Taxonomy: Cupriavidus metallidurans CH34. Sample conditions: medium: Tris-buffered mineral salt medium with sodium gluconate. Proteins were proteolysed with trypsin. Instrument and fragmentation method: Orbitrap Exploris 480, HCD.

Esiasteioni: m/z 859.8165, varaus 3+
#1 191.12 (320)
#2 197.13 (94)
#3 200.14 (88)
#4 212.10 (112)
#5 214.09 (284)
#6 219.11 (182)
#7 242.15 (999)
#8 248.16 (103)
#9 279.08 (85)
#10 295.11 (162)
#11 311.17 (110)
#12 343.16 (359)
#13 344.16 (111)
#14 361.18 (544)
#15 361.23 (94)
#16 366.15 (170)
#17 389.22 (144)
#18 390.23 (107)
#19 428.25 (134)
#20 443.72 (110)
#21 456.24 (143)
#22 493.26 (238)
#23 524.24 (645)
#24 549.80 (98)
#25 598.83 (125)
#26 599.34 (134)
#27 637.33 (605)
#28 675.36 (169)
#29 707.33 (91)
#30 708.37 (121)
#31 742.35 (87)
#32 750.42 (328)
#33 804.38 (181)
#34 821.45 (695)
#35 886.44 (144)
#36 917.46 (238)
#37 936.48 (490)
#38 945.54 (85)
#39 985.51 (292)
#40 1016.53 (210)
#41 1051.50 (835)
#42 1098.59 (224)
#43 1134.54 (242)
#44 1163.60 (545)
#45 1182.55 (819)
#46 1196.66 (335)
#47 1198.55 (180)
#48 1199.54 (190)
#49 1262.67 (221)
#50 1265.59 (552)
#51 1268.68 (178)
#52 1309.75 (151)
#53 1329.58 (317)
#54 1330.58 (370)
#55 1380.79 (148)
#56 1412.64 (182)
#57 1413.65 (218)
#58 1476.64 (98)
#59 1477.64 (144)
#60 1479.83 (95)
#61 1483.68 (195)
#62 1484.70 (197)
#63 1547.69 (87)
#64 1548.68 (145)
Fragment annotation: y2 +TK 248.16, y4 +AA 390.23, y10 945.54, y13 +AT[-18.0106]P 1196.66, y13²⁺ 598.83, y14 +I 1309.75, y15 +A 1380.79, y16 +V 1479.83, b6 675.36, b8 +PN 886.44, b8²⁺ 443.72, b9 +V 985.51, b9²⁺ 493.26, b10 +I 1098.59, b10²⁺ 549.80, b11²⁺ +V 599.34, b12 +A 1268.68
Interpretation: KFVGDQPNVIVAIAT[-18.0106]PSAQAVVAATK
Estimated probability: 35%
Measured neutral mass: 2576.428 Da